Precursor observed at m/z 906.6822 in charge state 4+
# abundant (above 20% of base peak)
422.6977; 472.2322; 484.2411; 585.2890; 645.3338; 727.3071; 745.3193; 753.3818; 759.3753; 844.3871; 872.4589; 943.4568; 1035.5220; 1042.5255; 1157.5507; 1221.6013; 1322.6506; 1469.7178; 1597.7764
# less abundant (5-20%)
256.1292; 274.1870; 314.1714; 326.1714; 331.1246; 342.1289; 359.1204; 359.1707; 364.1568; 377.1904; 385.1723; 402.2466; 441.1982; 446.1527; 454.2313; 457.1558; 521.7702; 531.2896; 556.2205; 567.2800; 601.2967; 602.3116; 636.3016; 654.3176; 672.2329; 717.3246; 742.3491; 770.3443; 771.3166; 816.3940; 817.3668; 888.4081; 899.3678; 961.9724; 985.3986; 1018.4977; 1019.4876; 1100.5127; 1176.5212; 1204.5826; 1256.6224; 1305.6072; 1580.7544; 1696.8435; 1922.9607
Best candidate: [Carbamidomethyl]-TPEVTC[Carbamidomethyl]VVVDVSQDDPEVQFTWYINNEQVR 55%; else TPE[Carbamidomethyl]VTC[Carbamidomethyl]VVVDVSQDDPEVQFTWYINNEQVR 5%
Precursor neutral mass: 3622.700 Da
Identified fragments (first sequence): 256.1292 b2, 274.1870 y2, 314.1714 internal VVD, 326.1714 internal PEV, 331.1246 internal SQD, 342.1289 internal DPE, 359.1204 internal QDD, 385.1723 b3, 402.2466 y3, 441.1982 internal DPEV, 446.1527 internal SQDD, 454.2313 internal PEVQ, 457.1558 internal DDPE, 484.2411 b4, 531.2896 y4, 567.2800 b5-H2O, 585.2890 b5, 601.2967 internal PEVQF, 645.3338 y5, 717.3246 a6, 727.3071 b6-H2O, 742.3491 y6-NH3, 745.3193 b6, 759.3753 y6, 816.3940 a7, 844.3871 b7, 872.4589 y7, 943.4568 b8, 961.9724 y15²⁺, 1018.4977 y8-NH3, 1019.4876 y16²⁺, 1035.5220 y8, 1042.5255 b9, 1157.5507 b10, 1204.5826 y9-NH3, 1221.6013 y9, 1256.6224 b11, 1322.6506 y10, 1469.7178 y11, 1580.7544 y12-NH3, 1597.7764 y12, 1696.8435 y13

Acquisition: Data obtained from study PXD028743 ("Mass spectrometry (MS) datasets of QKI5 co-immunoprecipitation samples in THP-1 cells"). Sample from Homo sapiens. Sample conditions: strain: THP-1; material: nuclear lysate; treatment: anti-QKI5 immunoprecipitation. The peptides come from proteins digested with trypsin. Spectra were recorded on Q Exactive using HCD fragmentation.